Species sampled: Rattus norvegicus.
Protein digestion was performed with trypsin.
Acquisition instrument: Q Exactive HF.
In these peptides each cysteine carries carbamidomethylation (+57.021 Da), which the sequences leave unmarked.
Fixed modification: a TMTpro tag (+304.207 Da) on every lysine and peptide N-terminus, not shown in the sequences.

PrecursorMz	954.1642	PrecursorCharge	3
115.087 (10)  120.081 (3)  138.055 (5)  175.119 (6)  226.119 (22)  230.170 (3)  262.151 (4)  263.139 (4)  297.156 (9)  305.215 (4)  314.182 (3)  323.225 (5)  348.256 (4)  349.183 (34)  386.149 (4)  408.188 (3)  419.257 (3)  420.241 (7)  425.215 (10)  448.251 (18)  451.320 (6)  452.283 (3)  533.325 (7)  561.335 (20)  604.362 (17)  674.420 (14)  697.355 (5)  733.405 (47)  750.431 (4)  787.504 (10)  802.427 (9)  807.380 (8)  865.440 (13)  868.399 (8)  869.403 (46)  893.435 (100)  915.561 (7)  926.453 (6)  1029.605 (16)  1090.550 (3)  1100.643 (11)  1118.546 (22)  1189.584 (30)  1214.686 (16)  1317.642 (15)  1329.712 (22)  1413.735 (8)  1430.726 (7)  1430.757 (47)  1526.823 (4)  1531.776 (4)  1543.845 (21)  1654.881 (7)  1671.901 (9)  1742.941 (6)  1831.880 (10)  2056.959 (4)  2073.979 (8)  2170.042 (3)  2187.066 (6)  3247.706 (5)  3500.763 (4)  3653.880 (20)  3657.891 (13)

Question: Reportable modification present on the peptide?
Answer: No, nothing to report.

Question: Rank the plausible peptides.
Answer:
- DLAECPQAQLTDNANQLLLVSSR, 0.99

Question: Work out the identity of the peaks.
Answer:
| m/z | ion |
|---|---|
| 175.119 | y1+ |
| 262.151 | y2+ |
| 349.183 | y3+ |
| 448.251 | y4+ |
| 561.335 | y5+ |
| 674.420 | y6+ |
| 787.504 | y7+ |
| 915.561 | y8+ |
| 1029.605 | y9+ |
| 1100.643 | y10+ |
| 1214.686 | y11+ |
| 1329.712 | y12+ |
| 1430.757 | y13+ |
| 1543.845 | y14+ |
| 1671.901 | y15+ |
| 1742.941 | y16+ |
| 420.241 | b1+ |
| 533.325 | b2+ |
| 604.362 | b3+ |
| 733.405 | b4+ |
| 893.435 | b5+ |
| 1118.546 | b7+ |
| 1189.584 | b8+ |
| 1317.642 | b9+ |
| 1430.726 | b10+ |
| 1531.776 | b11+ |
| 1831.880 | b14+ |
| 2073.979 | b16+ |
| 2187.066 | b17+ |
| 1413.735 | y13-NH3+ |
| 1526.823 | y14-NH3+ |
| 1654.881 | y15-NH3+ |
| 2056.959 | b16-NH3+ |
| 2170.042 | b17-NH3+ |
| 865.440 | a5+ |
| 1090.550 | a7+ |
| 226.119 | internal-PQ |
| 297.156 | internal-PQA |
| 386.149 | internal-CPQ |
| 425.215 | internal-PQAQ |
| 305.215 | intact tag |

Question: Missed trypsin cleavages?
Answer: Missed cleavages: none.